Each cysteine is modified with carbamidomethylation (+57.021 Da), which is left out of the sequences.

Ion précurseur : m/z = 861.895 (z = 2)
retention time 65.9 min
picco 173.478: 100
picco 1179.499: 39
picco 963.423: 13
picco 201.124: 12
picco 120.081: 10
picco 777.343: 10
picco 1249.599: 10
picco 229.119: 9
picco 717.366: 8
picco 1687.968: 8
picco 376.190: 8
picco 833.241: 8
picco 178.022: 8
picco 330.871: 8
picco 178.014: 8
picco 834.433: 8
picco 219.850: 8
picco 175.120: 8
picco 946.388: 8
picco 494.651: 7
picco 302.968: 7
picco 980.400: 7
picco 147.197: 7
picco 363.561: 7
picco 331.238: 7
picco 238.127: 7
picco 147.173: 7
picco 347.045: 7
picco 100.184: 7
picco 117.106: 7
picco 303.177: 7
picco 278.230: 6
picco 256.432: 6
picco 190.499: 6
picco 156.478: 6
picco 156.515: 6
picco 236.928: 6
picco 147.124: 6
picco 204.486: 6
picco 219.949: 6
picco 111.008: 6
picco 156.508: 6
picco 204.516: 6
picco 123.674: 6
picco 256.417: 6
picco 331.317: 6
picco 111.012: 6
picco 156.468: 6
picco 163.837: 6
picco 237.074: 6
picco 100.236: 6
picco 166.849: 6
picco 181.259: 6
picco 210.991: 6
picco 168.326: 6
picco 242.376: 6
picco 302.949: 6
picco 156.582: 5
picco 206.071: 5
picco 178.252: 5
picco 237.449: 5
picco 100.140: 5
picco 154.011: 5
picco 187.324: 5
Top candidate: DLTTLSEWDETEQR (confidence 0.90)
Modifications: none; Calculated monoisotopic mass: 1721.7744 Da; Intensity explained: 18%; Backbone bonds with an ion: 6 of 13; Neutral mass: 1721.775 Da; Stretches of unproven order: D1-L2, T3-L5, S6-E7, D9-E12
What each peak is: 175.120 (y_1), 201.124 (a_2), 229.119 (b_2), 303.177 (y_2), 777.343 (y_6), 946.388 (y_7-NH3), 963.423 (y_7), 1179.499 (y_9)

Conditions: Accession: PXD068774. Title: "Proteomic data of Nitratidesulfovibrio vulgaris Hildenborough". Material from Nitratidesulfovibrio vulgaris str. Hildenborough was analysed. Digest: trypsin. Fragmentation was carried out by HCD, with Orbitrap Fusion as the instrument.